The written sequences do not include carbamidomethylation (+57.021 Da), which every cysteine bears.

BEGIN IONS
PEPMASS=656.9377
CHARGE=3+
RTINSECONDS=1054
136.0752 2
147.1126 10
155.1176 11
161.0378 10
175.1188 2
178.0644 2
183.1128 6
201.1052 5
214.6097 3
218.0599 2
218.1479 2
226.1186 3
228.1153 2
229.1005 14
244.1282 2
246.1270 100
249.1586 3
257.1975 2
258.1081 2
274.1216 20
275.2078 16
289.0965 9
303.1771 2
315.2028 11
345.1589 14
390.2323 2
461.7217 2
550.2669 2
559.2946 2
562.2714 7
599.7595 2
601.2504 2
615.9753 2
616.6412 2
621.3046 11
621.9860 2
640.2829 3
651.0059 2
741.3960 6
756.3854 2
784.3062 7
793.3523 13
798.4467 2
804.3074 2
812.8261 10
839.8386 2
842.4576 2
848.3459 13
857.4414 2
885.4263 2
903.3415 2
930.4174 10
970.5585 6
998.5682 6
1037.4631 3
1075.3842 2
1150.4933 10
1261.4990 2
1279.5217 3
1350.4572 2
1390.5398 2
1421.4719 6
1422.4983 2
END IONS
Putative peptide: CLAGCQEGYHGDACDKK (firm, 99%)
Modifications: only the fixed ones
Theoretical neutral mass: 1967.7924 Da
Error: -0.6 ppm
Intensity explained: 65%
Bonds covered: 12 of 16
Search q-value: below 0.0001
Species: Dreissena polymorpha
Precursor neutral mass: 1967.791 Da
Order taken from the database: C1-L2, C5-Q6, G8-Y9, G11-D12
Explained peaks: 147.11 is y1, 275.21 is y2, 390.23 is y3, 550.27 is y4, 621.30 is y5, 793.35 is y7, 930.42 is y8, 1150.49 is y10, 1279.52 is y11, 784.31 is y13++, 812.83 is y14++, 848.35 is y15++, 274.12 is b2, 345.16 is b3, 257.20 is y2-H2O, 804.31 is y14-NH3++, 839.84 is y15-NH3++, 903.34 is b16-NH3++, 246.13 is a2, 218.06 is internal-GC, 244.13 is internal-DK, 258.11 is internal-QE, 289.10 is internal-CQ, 136.08 is immonium Y

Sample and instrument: Organism of origin: Dreissena polymorpha. The protease here was trypsin. Instrument | Q Exactive.